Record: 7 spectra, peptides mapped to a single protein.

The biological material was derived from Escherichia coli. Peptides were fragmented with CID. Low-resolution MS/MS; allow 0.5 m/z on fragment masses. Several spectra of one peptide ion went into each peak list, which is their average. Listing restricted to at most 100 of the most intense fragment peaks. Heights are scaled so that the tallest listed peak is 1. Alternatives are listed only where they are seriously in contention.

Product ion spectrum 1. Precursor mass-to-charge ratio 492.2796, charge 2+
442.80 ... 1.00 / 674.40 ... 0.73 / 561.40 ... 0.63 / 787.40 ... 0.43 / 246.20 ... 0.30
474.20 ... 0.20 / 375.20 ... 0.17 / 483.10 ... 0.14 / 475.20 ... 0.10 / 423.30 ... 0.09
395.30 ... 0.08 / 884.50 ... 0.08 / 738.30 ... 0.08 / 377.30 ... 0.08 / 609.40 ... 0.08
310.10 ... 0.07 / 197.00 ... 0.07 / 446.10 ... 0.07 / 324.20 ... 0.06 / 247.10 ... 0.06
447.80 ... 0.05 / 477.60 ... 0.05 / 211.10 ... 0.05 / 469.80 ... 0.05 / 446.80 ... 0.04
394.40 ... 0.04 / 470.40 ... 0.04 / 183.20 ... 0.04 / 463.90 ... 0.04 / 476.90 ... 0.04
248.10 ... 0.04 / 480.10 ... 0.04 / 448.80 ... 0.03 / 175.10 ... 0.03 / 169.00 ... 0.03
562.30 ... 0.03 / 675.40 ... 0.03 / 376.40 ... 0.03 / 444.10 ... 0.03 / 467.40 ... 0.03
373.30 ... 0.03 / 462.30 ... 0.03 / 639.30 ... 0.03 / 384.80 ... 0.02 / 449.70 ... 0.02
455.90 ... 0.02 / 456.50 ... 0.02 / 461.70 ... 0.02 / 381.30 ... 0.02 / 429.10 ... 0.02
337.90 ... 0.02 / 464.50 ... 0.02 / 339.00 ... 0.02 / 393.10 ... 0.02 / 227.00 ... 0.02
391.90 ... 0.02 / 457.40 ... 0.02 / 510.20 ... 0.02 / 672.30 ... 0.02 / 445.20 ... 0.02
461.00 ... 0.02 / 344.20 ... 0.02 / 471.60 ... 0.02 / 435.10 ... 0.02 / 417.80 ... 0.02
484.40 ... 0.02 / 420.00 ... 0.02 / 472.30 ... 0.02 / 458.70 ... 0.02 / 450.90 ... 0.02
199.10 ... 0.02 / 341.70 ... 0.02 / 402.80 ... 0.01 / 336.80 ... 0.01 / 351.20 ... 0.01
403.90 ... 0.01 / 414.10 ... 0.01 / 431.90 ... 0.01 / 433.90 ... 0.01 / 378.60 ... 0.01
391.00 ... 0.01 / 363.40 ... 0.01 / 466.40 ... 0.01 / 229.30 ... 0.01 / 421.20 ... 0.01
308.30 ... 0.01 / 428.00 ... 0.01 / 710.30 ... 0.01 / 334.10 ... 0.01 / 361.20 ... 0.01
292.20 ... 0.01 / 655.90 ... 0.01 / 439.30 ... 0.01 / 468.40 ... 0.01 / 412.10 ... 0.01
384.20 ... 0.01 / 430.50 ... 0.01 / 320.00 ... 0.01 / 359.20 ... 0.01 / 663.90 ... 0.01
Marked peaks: 442.80 [y8++]; 674.40 [y6]; 561.40 [y5]; 787.40 [y7]; 246.20 [y2]; 375.20 [y3]; 483.10 [prec-H2O++]; 423.30 [b4]; 395.30 [a4]; 884.50 [y8]; 738.30 [b7]; 609.40 [b6]; 175.10 [y1]; 562.30 [y5 isotope]; 675.40 [y6 isotope]; 376.40 [y3 isotope]
Potential peptides: {"VPIIADEAR": "99%"}

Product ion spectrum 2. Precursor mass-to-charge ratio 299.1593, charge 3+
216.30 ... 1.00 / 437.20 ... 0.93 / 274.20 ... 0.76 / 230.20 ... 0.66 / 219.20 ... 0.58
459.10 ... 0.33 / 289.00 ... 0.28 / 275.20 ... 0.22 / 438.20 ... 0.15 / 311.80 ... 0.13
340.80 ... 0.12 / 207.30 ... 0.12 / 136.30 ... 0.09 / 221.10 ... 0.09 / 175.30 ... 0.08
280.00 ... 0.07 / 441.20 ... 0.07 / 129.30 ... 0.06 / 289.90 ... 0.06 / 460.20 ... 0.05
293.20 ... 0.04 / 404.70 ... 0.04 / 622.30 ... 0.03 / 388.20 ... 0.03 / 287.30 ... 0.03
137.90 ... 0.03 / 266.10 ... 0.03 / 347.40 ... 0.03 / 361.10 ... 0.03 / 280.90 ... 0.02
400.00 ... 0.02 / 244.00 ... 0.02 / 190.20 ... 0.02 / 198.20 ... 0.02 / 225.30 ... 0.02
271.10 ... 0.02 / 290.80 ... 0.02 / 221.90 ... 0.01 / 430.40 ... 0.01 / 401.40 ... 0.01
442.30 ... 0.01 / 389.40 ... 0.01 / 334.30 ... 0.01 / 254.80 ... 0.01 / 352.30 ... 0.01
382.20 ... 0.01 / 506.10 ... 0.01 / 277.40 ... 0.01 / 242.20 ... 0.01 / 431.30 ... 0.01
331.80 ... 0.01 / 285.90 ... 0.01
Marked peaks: 216.30 [b2]; 437.20 [y3]; 274.20 [y2]; 230.20 [b5++]; 219.20 [y3++]; 459.10 [b5]; 438.20 [y3 isotope]; 311.80 [b6++]; 340.80 [y6++]; 136.30 [immonium Y]; 221.10 [b5-H2O++]; 175.30 [y1]; 441.20 [b5-H2O]; 460.20 [b5 isotope]; 404.70 [y7++]; 622.30 [b6]; 388.20 [b4]; 361.10 [b7++]; 442.30 [b5-H2O isotope]
Potential peptides: {"SKDGAYVR": "99%"}

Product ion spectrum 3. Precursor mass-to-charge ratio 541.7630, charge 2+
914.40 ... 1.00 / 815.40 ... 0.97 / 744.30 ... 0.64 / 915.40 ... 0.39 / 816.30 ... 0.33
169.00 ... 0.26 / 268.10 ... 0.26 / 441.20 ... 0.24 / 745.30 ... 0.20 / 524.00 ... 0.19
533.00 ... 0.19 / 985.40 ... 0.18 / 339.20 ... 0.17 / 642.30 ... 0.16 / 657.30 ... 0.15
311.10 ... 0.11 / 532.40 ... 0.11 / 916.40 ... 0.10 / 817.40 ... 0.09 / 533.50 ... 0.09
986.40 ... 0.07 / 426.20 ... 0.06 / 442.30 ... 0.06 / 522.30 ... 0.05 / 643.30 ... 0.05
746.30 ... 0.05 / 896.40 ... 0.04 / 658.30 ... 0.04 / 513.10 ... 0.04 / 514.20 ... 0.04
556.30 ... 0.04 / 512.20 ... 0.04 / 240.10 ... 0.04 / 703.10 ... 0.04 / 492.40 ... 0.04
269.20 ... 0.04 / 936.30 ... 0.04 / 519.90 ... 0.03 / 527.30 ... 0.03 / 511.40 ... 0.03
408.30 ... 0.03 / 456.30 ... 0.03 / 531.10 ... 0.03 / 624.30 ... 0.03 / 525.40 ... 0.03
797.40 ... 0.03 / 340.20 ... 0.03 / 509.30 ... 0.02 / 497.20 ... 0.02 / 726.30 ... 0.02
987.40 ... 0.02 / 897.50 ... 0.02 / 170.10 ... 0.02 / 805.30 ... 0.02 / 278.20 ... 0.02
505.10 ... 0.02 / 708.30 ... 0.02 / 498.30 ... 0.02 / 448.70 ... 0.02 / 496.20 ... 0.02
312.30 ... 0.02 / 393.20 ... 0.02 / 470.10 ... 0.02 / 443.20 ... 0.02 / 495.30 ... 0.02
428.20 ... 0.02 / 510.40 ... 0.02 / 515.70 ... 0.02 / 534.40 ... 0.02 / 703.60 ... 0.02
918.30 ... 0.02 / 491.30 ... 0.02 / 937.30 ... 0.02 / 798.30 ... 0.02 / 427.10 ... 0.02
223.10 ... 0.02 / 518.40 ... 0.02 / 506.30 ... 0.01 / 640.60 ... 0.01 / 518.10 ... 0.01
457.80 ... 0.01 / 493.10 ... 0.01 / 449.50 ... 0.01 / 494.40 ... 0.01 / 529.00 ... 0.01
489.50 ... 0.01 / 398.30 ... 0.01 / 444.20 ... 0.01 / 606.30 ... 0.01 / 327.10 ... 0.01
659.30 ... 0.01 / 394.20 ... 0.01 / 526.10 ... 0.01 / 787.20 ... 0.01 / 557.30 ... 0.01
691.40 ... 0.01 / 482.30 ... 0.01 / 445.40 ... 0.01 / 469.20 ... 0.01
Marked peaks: 914.40 [y8]; 815.40 [y7]; 744.30 [y6]; 915.40 [y8 isotope]; 816.30 [y7 isotope]; 169.00 [b2]; 268.10 [b3]; 441.20 [y3]; 745.30 [y6 isotope]; 533.00 [prec-H2O++]; 985.40 [y9]; 339.20 [b4]; 642.30 [b7]; 657.30 [y5]; 311.10 [a4]; 986.40 [y9 isotope]; 426.20 [b5]; 442.30 [y3 isotope]; 643.30 [b7 isotope]; 896.40 [y8-H2O]; 658.30 [y5 isotope]; 556.30 [y4]; 240.10 [a3]; 936.30 [b9]; 527.30 [b6]; 624.30 [b7-H2O]; 797.40 [y7-H2O]; 509.30 [b6-H2O]; 726.30 [y6-H2O]; 897.50 [y8-H2O isotope]; 805.30 [b8]; 278.20 [y2]; 937.30 [b9 isotope]; 427.10 [b5 isotope]; 557.30 [y4 isotope]
Potential peptides: {"PAVASTDYMK": "99%"}

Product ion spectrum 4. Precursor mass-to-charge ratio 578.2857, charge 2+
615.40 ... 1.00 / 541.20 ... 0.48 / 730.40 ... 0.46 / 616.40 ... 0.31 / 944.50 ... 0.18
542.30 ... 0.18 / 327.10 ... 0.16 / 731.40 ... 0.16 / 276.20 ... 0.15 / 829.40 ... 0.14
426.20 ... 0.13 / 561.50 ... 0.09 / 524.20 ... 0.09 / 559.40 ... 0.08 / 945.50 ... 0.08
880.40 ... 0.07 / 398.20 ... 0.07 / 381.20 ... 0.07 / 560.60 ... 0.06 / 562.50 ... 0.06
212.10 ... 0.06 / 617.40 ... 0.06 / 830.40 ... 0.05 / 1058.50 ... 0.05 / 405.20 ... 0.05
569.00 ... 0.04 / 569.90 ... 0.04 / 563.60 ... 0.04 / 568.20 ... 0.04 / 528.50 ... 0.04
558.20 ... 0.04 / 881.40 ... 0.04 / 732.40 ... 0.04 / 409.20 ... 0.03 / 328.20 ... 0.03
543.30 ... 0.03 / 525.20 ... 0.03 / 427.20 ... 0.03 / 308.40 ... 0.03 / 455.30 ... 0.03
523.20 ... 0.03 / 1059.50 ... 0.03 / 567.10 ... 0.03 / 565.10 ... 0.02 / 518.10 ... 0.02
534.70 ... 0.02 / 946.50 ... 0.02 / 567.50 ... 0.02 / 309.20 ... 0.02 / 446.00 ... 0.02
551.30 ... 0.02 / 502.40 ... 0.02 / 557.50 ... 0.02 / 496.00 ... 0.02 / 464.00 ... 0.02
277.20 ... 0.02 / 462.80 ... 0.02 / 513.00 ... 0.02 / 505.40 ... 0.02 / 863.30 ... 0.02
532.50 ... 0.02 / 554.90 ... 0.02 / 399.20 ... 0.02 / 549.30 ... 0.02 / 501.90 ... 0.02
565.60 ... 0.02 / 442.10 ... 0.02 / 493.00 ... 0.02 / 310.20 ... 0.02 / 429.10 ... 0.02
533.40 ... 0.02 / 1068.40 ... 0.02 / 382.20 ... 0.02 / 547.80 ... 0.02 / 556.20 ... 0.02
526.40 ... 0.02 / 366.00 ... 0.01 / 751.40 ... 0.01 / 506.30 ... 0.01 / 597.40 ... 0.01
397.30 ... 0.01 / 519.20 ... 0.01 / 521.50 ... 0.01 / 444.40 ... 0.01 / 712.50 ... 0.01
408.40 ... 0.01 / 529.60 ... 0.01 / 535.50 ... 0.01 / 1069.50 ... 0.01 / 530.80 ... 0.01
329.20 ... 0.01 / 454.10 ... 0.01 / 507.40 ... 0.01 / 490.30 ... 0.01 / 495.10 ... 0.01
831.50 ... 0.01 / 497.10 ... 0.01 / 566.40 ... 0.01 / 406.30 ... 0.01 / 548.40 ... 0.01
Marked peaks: 615.40 [y5]; 541.20 [b5]; 730.40 [y6]; 616.40 [y5 isotope]; 944.50 [y8]; 542.30 [b5 isotope]; 327.10 [b3]; 731.40 [y6 isotope]; 276.20 [y2]; 829.40 [y7]; 426.20 [b4]; 524.20 [b5-NH3]; 945.50 [y8 isotope]; 880.40 [b8]; 398.20 [a4]; 212.10 [b2]; 830.40 [y7 isotope]; 1058.50 [y9]; 405.20 [y3]; 881.40 [b8 isotope]; 409.20 [b4-NH3]; 525.20 [b5-NH3 isotope]; 427.20 [b4 isotope]; 523.20 [b5-H2O]; 1059.50 [y9 isotope]; 406.30 [y3 isotope]
Potential peptides: {"PNDVDPIETR": "99%"}

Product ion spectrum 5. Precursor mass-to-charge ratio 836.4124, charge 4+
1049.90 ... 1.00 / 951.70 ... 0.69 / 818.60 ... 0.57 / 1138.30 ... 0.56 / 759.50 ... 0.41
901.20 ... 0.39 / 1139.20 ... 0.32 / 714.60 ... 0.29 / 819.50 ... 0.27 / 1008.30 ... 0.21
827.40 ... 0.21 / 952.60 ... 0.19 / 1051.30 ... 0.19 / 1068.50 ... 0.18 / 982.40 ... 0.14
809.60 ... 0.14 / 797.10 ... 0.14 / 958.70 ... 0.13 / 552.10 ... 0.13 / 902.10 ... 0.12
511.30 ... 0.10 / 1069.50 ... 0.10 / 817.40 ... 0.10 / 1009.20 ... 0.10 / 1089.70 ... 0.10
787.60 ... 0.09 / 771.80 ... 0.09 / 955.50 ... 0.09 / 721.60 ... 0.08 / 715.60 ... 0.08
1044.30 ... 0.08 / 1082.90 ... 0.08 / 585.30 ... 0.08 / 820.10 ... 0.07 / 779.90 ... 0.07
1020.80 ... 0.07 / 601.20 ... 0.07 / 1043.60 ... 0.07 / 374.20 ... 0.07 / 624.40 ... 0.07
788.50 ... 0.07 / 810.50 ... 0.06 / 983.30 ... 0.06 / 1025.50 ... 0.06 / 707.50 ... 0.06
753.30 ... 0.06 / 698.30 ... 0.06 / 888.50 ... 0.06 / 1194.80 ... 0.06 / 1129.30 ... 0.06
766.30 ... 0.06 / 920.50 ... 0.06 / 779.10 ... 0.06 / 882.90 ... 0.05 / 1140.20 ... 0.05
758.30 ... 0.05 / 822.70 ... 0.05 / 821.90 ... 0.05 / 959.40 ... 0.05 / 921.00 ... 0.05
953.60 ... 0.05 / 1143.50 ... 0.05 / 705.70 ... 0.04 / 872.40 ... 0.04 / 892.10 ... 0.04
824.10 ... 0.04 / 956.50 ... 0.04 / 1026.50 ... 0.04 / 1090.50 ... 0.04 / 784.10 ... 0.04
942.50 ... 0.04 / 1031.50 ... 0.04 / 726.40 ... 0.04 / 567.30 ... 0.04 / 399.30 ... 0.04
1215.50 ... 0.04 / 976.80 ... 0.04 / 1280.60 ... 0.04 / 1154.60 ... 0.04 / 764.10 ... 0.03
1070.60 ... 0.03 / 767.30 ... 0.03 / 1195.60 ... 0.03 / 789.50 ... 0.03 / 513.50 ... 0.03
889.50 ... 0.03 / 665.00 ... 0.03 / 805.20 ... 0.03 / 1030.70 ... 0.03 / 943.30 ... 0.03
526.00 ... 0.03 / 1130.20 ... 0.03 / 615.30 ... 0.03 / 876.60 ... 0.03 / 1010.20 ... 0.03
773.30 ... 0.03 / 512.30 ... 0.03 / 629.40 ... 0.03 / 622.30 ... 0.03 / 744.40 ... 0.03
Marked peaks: 1049.90 [y27+++]; 951.70 [y16++]; 818.60 [y14-H2O++]; 1138.30 [y19++]; 759.50 [y19+++]; 901.20 [y15++]; 714.60 [y12++]; 1008.30 [y17++]; 827.40 [b8 or y14++]; 1068.50 [b10]; 982.40 [y25+++]; 797.10 [y20+++]; 958.70 [b17++ or y24+++]; 552.10 [y14+++]; 511.30 [y4]; 1069.50 [b10 isotope]; 1089.70 [y18++]; 787.60 [y6]; 771.80 [b14++]; 955.50 [b9]; 721.60 [b13++]; 585.30 [b6]; 374.20 [y3]; 624.40 [y5]; 1025.50 [y8]; 698.30 [b7]; 888.50 [y7]; 956.50 [b9 isotope]; 1026.50 [y8 isotope]; 399.30 [b4]; 1154.60 [y9]; 889.50 [y7 isotope]; 512.30 [y4 isotope]
Potential peptides: {"PVSDADIEKLPYITFPEGSEEHTYLHAQR": "99%"}

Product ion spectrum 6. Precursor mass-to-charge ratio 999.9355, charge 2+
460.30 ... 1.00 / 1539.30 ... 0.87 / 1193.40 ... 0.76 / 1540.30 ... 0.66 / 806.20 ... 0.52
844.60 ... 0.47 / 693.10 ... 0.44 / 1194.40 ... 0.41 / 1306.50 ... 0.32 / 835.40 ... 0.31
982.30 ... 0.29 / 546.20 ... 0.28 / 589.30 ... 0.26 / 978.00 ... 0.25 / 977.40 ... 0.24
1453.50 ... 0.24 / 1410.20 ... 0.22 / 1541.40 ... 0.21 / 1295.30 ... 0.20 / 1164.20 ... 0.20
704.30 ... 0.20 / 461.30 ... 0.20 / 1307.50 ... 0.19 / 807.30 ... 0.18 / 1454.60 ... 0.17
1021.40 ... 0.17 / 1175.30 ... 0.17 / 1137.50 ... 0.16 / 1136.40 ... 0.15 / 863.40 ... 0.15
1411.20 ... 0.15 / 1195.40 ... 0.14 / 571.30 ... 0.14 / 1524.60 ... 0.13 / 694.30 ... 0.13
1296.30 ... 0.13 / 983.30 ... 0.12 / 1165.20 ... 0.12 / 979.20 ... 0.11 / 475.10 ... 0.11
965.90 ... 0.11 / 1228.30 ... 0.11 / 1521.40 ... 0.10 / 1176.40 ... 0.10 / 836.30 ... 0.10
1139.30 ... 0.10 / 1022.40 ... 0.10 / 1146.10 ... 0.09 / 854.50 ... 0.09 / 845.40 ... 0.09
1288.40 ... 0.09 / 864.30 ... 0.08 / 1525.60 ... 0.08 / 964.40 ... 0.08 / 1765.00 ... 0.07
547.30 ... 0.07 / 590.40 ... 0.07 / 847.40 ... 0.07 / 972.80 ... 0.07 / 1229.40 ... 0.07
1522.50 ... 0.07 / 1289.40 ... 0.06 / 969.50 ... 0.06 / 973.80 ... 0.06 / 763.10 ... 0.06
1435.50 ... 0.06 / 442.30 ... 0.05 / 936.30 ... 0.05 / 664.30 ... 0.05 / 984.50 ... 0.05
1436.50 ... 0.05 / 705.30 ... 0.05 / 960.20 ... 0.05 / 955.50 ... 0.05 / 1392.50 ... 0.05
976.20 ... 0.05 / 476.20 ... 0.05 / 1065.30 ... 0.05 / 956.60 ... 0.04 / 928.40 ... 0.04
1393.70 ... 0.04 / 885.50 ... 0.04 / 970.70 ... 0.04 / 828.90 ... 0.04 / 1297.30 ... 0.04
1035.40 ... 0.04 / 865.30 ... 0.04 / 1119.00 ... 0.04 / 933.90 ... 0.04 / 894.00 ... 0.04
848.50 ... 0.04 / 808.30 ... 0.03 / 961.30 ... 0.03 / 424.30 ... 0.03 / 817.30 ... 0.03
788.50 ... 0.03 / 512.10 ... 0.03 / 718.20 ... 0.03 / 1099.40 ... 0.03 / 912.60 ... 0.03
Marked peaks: 460.30 [y4]; 1539.30 [b14]; 1193.40 [y11]; 1540.30 [b14 isotope]; 806.20 [b7]; 844.60 [y15++]; 693.10 [b6]; 1194.40 [y11 isotope]; 1306.50 [y12]; 835.40 [y7]; 546.20 [b5]; 589.30 [y5]; 1453.50 [y13]; 1295.30 [b12]; 1164.20 [b11]; 704.30 [y6]; 461.30 [y4 isotope]; 1307.50 [y12 isotope]; 807.30 [b7 isotope]; 1454.60 [y13 isotope]; 1021.40 [y9]; 1175.30 [y11-H2O]; 1136.40 [y10]; 863.40 [b8]; 1524.60 [y14]; 1296.30 [b12 isotope]; 1165.20 [b11 isotope]; 475.10 [b4]; 1521.40 [b14-H2O]; 1176.40 [y11-H2O isotope]; 836.30 [y7 isotope]; 1022.40 [y9 isotope]; 1288.40 [y12-H2O]; 864.30 [b8 isotope]; 1525.60 [y14 isotope]; 964.40 [y8]; 547.30 [b5 isotope]; 590.40 [y5 isotope]; 1435.50 [y13-H2O]; 705.30 [y6 isotope]; 960.20 [b9-H2O]; 1392.50 [b13-H2O]; 476.20 [b4 isotope]; 1393.70 [b13-H2O isotope]; 1035.40 [b10]; 894.00 [y16++]; 817.30 [y7-H2O]
Potential peptides: {"Q(pyro)TVYAFLGDGEMDEPESK": "99%"}

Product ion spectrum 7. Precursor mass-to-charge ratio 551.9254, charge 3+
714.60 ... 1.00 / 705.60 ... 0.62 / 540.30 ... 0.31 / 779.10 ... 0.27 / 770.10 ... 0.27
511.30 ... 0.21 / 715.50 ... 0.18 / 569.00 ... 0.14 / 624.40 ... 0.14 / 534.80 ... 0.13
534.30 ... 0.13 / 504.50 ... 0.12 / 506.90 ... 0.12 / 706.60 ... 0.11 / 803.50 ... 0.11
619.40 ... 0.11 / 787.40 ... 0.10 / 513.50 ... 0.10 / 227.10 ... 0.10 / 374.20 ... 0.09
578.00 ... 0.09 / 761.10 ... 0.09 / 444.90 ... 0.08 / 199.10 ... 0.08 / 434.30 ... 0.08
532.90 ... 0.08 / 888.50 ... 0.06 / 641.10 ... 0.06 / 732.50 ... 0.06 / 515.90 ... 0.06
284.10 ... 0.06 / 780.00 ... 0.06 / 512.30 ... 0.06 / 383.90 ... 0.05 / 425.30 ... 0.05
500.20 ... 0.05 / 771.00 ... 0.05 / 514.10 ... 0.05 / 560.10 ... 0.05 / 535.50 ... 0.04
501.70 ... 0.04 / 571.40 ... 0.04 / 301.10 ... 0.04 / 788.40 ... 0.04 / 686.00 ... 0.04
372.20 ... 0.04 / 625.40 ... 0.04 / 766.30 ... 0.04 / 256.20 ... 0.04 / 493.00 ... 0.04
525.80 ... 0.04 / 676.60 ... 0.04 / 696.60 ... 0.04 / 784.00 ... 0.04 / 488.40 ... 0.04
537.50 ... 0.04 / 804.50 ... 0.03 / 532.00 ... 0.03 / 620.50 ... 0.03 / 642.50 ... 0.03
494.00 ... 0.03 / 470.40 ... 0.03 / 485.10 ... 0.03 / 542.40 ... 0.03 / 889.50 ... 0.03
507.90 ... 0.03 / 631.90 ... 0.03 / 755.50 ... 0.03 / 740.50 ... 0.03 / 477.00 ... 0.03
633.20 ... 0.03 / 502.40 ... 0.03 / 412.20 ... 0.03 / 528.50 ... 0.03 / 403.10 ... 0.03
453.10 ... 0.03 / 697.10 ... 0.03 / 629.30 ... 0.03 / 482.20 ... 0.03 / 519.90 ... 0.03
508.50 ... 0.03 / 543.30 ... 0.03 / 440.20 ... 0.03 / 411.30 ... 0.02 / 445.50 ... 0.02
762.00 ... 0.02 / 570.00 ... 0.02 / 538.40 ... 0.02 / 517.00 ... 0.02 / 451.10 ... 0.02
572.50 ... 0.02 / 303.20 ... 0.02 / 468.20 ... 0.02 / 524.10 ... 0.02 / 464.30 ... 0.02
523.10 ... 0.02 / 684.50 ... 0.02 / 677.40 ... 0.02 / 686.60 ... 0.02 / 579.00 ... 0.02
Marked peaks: 714.60 [y12++]; 705.60 [y12-H2O++]; 779.10 [y13++]; 770.10 [y13-H2O++]; 511.30 [y4]; 569.00 [y9-H2O++]; 624.40 [y5]; 504.50 [y8-H2O++]; 506.90 [b9-H2O++]; 787.40 [y6]; 513.50 [y8++]; 227.10 [b2]; 374.20 [y3]; 578.00 [y9++]; 444.90 [y7++]; 199.10 [a2]; 434.30 [b8++]; 888.50 [y7]; 284.10 [b3]; 512.30 [y4 isotope]; 500.20 [b5]; 788.40 [y6 isotope]; 625.40 [y5 isotope]; 766.30 [b7]; 889.50 [y7 isotope]; 629.30 [b6]; 482.20 [b5-H2O]; 303.20 [y2]
Potential peptides: {"PEGSEEHTYLHAQR": "99%"}

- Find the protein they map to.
  Pyruvate dehydrogenase E1 component (aceE, P0AFG8).

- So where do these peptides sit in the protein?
  PNDVDPIETR (6-15), QTVYAFLGDGEMDEPESK (223-240), SKDGAYVR (328-335), PVSDADIEKLPYITFPEGSEEHTYLHAQR (428-456), PEGSEEHTYLHAQR (443-456), VPIIADEAR (517-525), PAVASTDYMK (797-806).

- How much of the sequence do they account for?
  84/887 residues (9%).